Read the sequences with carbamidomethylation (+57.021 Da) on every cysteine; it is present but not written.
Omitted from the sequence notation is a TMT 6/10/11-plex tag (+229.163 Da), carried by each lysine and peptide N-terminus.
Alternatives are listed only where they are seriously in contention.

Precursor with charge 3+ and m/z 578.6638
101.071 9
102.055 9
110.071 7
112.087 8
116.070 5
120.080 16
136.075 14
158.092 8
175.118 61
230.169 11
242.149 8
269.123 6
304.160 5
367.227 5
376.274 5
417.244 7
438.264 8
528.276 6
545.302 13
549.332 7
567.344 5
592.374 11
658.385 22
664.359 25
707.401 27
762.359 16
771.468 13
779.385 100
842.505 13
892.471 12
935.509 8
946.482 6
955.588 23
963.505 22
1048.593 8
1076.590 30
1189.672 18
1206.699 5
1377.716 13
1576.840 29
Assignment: YRDDIALLQLER
Confidence: almost certain
PTMs: only the fixed ones
Theoretical neutral mass: 1732.9675 Da
Error: +1.2 ppm
Intensity explained: 82%
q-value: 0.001
From protein: Peptidase S1 domain-containing protein (NEMVEDRAFT_v1g140545, A7T0K9)
Residues: 91-102
Order taken from the database: Y1-R2
What each peak is: {"imm. Q": 101.071, "imm. E": 102.055, "imm. R-NH3": 112.087, "imm. Y": 136.075, "y1-NH3+": 158.092, "y1+": 175.118, "whole tag": 230.169, "int. LQ": 242.149, "y2+": 304.160, "y3+": 417.244, "y4-NH3+": 528.276, "y4+": 545.302, "b2+": 549.332, "y5+": 658.385, "b3+": 664.359, "b10-NH3++": 707.401, "b4-NH3+": 762.359, "y6+": 771.468, "b4+": 779.385, "y7+": 842.505, "b5+": 892.471, "a6+": 935.509, "b6-NH3+": 946.482, "y8+": 955.588, "b6+": 963.505, "a7+": 1048.593, "b7+": 1076.590, "b8+": 1189.672}

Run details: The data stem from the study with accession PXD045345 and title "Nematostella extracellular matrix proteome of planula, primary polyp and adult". Sample species: Nematostella vectensis. Experimental condition: material: decellularized mesoglea (extracellular matrix). Proteins were digested with trypsin. MS used: Q Exactive.